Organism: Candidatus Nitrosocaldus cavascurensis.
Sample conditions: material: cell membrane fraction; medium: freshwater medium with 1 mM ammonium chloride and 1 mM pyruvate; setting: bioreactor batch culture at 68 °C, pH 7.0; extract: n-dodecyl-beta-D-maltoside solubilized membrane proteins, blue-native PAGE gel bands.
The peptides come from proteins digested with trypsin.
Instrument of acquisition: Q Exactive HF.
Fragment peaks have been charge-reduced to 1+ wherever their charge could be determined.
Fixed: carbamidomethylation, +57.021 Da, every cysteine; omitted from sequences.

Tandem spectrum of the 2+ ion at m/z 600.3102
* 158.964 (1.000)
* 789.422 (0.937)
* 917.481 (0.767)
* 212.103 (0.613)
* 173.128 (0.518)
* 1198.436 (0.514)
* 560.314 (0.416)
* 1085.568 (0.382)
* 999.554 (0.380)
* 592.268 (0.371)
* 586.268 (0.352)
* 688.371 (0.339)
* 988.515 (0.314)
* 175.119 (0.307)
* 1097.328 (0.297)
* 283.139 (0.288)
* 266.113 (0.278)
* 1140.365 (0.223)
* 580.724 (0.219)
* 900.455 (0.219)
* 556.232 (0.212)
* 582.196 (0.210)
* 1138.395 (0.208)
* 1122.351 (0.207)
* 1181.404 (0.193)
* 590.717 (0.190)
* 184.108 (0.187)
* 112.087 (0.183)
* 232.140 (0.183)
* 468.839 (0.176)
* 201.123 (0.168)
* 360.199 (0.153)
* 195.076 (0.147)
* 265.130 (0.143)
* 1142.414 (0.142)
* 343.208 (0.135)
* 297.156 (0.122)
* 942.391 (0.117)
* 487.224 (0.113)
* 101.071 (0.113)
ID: NPAQTQSIQGR (very high)
Chemical formula: C48H82N18O18
Precursor error: +0.3 ppm
Intensity explained: 56%
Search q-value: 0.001
Taxon: Candidatus Nitrosocaldus
Residues whose order the peaks leave open: S7-I8
Peak labels: 175.119 [y1]; 232.140 [y2]; 360.199 [y3]; 560.314 [y5]; 688.371 [y6]; 789.422 [y7]; 917.481 [y8]; 988.515 [y9]; 1085.568 [y10]; 212.103 [b2]; 283.139 [b3]; 900.455 [y8-17]; 195.076 [b2-17]; 265.130 [b3-18]; 266.113 [b3-17]; 184.108 [a2]; 173.128 [int(SI-28)]; 201.123 [int(SI)]; 297.156 [int(PAQ)]; 101.071 [immonium Q]; 112.087 [immonium R-17]